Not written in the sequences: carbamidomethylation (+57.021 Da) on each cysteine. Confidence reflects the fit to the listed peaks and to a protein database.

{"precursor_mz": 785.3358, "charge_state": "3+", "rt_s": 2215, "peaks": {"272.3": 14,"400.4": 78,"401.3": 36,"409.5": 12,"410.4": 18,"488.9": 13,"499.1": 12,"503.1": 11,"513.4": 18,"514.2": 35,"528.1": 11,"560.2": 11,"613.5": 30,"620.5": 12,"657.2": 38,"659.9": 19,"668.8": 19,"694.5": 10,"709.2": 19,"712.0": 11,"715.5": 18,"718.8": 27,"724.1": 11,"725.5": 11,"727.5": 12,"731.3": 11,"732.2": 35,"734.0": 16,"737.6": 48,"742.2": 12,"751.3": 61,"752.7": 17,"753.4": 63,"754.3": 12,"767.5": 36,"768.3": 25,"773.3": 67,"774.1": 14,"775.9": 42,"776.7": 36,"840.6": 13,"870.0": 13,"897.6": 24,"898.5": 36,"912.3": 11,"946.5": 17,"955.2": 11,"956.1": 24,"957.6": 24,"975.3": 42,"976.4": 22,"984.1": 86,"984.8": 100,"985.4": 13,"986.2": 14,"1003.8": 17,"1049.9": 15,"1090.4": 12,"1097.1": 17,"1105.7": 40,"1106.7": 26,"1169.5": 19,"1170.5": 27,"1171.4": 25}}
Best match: GSGGEGDDESEQFIQTGM(ox)HSNR
Probability: 99%
Modifications: oxidation on M18
Precursor error: +14.5 ppm
Intensity explained: 23%
Order not fixed by the main ion series: G1-S2, G3-E5, G6-D7, E11-I14, Q15-M18, H19-N21
Peak assignments: y12+++ = 488.9 | y4 = 513.4 | b7 = 560.2 | b8-H2O = 657.2 | y12++ = 732.2 | y20+++ = 737.6 | y13++ = 775.9 | y14++ = 840.6 | y8 = 946.5 | y17++ = 984.1 | b21++ = 1090.4 | y20++ = 1105.7

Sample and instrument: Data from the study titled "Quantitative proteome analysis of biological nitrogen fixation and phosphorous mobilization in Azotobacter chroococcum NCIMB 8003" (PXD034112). Experimental condition: organism: Azotobacter chroococcum; strain: NCIMB 8003; material: cells. Enzymatic digestion was performed using trypsin. Mass spectrometer: Orbitrap Fusion. Fragmentation method: CID. The fragment scans are low resolution (about ±0.5 m/z).